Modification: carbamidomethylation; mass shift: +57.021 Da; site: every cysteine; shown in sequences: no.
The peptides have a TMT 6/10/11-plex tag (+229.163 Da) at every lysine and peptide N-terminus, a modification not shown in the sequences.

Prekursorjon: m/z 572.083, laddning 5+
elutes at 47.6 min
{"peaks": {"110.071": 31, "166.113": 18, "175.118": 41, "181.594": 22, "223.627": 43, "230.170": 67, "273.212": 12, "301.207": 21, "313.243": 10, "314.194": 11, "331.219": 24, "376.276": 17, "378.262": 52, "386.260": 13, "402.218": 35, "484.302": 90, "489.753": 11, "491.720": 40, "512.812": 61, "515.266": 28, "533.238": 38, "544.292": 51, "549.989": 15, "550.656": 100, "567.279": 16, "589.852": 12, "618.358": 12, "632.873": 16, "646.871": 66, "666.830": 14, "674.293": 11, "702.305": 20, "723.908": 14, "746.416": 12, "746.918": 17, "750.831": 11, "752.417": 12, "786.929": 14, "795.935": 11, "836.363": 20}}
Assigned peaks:
175.118 y1
331.219 y2
166.113 y2++
223.627 y3++
491.720 y9++
301.207 b1
378.262 b3++
484.302 b5++
512.812 b6++
589.852 b8++
618.358 b9++
646.871 b10++
723.908 b12++
752.417 b13++
795.935 b14++
314.194 y2-NH3
786.929 b14-H2O++
273.212 a1
110.071 H immonium
230.170 cleaved tag
Sequence: APKPDGPGGGPGGSHM(ox)GGSYGDDRR [99%]
PTMs: oxidation on M16
Monoisotopic mass: 2855.3775 Da
Backbone bonds with an ion: 14 of 24
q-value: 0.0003
Measured neutral mass: 2855.379 Da
Order taken from the database: P2-K3, P4-D5, P7-G8, P11-G12, H15-M16, G17-D22

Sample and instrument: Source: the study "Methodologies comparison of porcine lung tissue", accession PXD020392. Sample: Sus scrofa domesticus. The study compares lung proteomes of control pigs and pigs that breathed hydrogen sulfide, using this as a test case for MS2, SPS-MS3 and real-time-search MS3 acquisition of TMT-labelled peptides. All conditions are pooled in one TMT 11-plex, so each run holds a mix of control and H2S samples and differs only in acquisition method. Recorded for this sample: material: lung tissue; tmt mix: control and hydrogen sulfide inhalation lung samples; fraction: fraction 4. For digestion, trypsin was used. Fragmentation was carried out by HCD, with Orbitrap Fusion Lumos as the instrument.